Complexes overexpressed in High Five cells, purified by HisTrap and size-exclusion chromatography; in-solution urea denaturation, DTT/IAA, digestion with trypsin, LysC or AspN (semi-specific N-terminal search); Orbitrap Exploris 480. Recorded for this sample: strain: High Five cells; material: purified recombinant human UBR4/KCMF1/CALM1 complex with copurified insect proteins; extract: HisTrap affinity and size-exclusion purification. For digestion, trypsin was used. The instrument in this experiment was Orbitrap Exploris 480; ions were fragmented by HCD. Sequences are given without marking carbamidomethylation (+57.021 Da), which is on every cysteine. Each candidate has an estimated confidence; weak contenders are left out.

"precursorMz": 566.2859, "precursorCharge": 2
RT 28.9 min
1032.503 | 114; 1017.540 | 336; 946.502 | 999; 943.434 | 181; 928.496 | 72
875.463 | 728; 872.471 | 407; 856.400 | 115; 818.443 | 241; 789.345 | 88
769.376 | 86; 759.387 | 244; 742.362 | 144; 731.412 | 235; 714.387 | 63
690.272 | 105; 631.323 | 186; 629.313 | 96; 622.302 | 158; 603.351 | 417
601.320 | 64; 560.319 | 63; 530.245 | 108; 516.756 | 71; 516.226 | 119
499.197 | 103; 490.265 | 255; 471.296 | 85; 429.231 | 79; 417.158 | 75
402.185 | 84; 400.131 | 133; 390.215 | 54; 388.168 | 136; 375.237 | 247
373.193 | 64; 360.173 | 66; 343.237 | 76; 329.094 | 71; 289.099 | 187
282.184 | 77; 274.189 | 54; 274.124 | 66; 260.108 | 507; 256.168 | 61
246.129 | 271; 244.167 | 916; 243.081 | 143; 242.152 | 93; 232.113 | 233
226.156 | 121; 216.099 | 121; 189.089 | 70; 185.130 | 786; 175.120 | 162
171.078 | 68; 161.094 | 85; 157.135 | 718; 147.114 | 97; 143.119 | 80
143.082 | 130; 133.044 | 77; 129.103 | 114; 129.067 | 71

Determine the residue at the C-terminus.
Lysine, symbol K.

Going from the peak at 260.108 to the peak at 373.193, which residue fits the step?
The step is 113.085; leucine or isoleucine (L/I) has residue mass 113.084 and matches it.

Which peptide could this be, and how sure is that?
1. VCLQCGAVPK	99%

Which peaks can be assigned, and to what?
y2	244.167
b2	260.108
y8	872.471
y7	759.387
a2	232.113
int. CGA	289.099
y6	631.323
y7-NH3	742.362
int. CGAV	388.168
y2-H2O	226.156
y9	1032.503
y1-H2O	129.103
y1	147.114
b7	789.345
y5	471.296
int. CLQ	402.185
immonium C(cam)	133.044
y3	343.237
int. QCGA	417.158
y9++	516.756
b3	373.193

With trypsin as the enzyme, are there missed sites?
Count: 0.

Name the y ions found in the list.
y1, y2, y3, y5, y6, y7, y8 and y9.

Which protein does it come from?
E3 ubiquitin-protein ligase (LOC113498820, A0A7E5W2M6), residues 1795 to 1804.

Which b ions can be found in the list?
b2, b3 and b7.